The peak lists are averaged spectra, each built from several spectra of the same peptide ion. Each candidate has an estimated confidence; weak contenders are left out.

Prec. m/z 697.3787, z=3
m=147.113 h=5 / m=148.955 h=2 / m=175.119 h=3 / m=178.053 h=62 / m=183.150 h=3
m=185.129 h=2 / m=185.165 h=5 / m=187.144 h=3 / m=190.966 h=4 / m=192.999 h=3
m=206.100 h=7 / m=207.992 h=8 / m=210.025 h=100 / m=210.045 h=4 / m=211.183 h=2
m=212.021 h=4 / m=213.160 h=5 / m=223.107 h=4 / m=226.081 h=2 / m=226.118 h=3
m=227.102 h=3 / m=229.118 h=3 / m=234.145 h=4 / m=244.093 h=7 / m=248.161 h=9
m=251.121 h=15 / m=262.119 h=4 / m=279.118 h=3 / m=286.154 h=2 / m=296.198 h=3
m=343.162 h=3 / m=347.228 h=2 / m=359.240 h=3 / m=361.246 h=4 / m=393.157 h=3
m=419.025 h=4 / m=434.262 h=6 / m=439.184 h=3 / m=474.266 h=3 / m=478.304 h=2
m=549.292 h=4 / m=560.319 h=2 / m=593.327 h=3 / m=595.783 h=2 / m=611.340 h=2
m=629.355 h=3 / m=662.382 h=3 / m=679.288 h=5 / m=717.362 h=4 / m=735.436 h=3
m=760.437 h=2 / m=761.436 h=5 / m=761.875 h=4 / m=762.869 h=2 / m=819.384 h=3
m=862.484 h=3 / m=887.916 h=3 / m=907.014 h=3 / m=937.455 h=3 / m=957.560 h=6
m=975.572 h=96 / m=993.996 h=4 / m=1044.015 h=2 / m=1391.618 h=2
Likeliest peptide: MFNEVHSIHGHTLLLITK
Estimated confidence: fairly confident
PTMs: none
Molecular formula: C95H152N26O25S
Theoretical neutral mass: 2089.1143 Da
Matched intensity: 9%
Protein's organism: Escherichia coli
Ion assignments: y1 147.113 | y2 248.161 | a2 251.121 | b2 279.118 | y3 361.246 | b3 393.157 | y13++ 735.436

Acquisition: The origin of the sample is Escherichia coli. Acquired with HCD fragmentation.